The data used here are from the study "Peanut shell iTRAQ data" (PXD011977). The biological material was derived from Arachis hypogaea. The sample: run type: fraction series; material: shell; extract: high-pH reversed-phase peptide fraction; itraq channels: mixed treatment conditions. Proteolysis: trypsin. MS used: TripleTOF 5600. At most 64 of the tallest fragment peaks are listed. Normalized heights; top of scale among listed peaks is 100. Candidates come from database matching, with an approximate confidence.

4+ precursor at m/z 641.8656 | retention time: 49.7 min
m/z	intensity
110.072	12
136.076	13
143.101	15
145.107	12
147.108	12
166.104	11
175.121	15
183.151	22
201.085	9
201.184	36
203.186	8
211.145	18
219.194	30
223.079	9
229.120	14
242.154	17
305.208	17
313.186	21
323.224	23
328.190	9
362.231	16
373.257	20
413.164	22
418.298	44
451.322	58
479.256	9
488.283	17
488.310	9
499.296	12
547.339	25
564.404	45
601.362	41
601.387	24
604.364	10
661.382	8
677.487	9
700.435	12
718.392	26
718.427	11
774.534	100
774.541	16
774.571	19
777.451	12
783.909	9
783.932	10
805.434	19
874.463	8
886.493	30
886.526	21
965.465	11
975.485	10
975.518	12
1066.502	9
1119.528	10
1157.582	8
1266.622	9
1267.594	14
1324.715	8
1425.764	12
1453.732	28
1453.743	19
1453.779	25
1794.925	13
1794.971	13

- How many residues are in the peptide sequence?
  19 residues.

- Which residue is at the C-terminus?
  K, that is, lysine.

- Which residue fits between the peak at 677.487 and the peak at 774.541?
  Observed difference: 97.054. Matching residue: proline (P). Residue mass: 97.053.

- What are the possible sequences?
  (itraq8)-LEGGGSC(cam)TAEVLQALPLLK(itraq8)
Est. probability: 0.99

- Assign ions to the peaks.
  313.19 is int(LQA), 418.30 is b1, 451.32 is y1, 547.34 is b2, 564.40 is y2, 604.36 is b3, 661.38 is b4, 677.49 is y3, 718.39 is b5, 774.54 is y4, 805.43 is b6, 965.47 is b7, 1066.50 is b8, 1119.53 is b9-H2O

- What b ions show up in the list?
  b1, b2, b3, b4, b5, b6, b7 and b8.

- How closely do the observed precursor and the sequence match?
  theoretical_mz=641.8699; error=-6.7 ppm.

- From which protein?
  Pectin methylesterase (Ahy_B10g100822, A0A444WXS9), residues 66 to 84.

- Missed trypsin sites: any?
  The peptide contains none.